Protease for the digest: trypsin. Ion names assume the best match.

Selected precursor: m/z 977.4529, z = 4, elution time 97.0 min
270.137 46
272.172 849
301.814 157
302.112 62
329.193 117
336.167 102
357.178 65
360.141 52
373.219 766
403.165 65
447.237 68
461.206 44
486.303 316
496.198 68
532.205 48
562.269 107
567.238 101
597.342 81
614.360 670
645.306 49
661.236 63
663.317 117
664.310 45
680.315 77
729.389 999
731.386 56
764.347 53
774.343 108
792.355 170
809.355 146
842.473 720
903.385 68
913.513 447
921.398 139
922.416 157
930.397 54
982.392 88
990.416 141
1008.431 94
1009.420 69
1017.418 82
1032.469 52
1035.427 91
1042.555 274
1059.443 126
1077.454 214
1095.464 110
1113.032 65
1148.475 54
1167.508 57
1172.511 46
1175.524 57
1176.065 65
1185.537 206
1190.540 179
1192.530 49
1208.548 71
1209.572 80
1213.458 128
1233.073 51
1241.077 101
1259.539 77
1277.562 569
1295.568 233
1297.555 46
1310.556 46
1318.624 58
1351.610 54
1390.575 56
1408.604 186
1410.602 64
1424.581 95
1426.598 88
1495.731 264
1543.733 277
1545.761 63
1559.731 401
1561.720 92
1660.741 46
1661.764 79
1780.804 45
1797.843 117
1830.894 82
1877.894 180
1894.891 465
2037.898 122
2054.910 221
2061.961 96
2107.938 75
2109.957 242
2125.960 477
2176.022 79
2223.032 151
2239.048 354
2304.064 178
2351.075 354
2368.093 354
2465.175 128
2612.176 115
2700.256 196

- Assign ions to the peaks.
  {"y2 +PR": 272.172, "y3 +T": 373.219, "y4 +I": 486.303, "y5 +Q": 614.360, "y6 +D": 729.389, "y7 +L": 842.473, "y8 +A": 913.513, "y9 +E": 1042.555, "y14": 1559.731, "y16 +HT": 1797.843, "y17 +P": 1894.891, "y18 +C[Carbamidomethyl]": 2054.910, "y19 +A": 2125.960, "y20 +L": 2239.048, "y21 +E": 2368.093, "y22(2+) +I": 1241.077, "b3 +FIW": 447.237, "b4 +D": 562.269, "b5 +T": 663.317, "b6 +E": 792.355, "b7 +E": 921.398, "b8 +S": 1008.431, "b9 +S": 1095.464, "b10 +L": 1208.548, "b11 +S": 1295.568, "b18": 2109.957, "y5-NH3": 597.342, "y14-CH4SO": 1495.731, "y16-NH3": 1780.804, "y17-CH4SO": 1830.894, "y18-NH3": 2037.898, "y19-CH4SO": 2061.961, "y19-H2O": 2107.938, "y21-NH3": 2351.075, "b5-H2O": 645.306, "b6-H2O": 774.343, "b7-H2O": 903.385, "b8-H2O": 990.416, "b9-H2O": 1077.454, "b10-H2O": 1190.540, "b11-H2O": 1277.562, "b12-H2O": 1408.604, "internal WD": 302.112, "internal PHT": 336.167, "internal LDQ": 357.178, "internal TEE": 360.141, "internal SMIE": 461.206, "internal C[Carbamidomethyl]PHT": 496.198, "internal WDTE": 532.205}

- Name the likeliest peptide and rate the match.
  FIWDTEESSLSMIELAC[Carbamidomethyl]PHTPESGM[Oxidation]EALDQITPR
Match confidence: 0.99